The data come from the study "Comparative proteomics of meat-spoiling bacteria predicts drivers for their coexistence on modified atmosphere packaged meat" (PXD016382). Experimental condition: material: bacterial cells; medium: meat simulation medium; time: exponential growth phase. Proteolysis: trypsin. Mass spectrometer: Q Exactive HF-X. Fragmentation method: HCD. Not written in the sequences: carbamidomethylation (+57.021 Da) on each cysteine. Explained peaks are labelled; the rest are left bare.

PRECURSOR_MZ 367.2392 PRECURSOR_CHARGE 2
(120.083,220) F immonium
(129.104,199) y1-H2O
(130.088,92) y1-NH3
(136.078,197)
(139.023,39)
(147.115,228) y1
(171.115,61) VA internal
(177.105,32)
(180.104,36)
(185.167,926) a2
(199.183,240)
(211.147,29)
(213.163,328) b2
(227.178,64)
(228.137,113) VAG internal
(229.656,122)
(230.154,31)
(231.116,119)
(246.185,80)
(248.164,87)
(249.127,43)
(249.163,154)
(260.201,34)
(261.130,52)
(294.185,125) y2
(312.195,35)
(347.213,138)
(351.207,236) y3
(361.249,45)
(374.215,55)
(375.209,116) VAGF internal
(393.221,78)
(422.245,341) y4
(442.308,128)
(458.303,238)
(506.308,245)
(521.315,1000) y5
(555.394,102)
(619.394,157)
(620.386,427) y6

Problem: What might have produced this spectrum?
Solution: IVVAGFK (confidence 0.99)

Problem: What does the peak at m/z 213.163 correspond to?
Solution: The annotation at m/z 213.163 is b2, which stands for the first 2 residues (IV), charge 1+.

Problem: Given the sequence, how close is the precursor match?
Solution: The m/z should be 367.2340 in theory, so the error is +14.2 ppm.

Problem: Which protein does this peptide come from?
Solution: 4-hydroxy-tetrahydrodipicolinate reductase (dapB, A0AAW8RC32, Carnobacterium divergens), residues 4 to 10 (other genes whose proteins hold it: 1).